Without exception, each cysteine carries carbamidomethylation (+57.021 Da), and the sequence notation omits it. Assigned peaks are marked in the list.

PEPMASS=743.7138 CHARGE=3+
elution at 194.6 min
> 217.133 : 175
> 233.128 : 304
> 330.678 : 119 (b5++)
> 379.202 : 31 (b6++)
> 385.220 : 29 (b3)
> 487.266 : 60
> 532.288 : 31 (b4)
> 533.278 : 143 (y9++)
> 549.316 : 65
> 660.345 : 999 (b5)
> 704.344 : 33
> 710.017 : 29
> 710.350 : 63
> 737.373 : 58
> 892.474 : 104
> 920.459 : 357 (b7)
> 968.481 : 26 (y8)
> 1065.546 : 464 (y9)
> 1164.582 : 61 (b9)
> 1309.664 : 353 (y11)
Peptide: RIDFQPYPFPSYTEELVK (confidence 90%)
Molecular formula: C106H153N23O30; Monoisotopic mass: 2228.1154 Da; Precursor error: +1.9 ppm; Protein: Sulfonate ABC transporter, periplasmic sulfonate-binding protein (PP_3636, Q88GT2); Location: 325-342; Species: Pseudomonas putida; Precursor neutral mass: 2228.120 Da

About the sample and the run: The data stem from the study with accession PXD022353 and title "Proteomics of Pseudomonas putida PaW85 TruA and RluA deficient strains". Sample organism: Pseudomonas putida KT2440. Experimental condition: strain: PaW85 (KT2440 isogenic); material: whole cells; genotype: rluA deletion; medium: M9 glucose + casamino acids; time: mid-log phase. The proteins were cleaved with trypsin. The mass spectrometer was LTQ Orbitrap XL.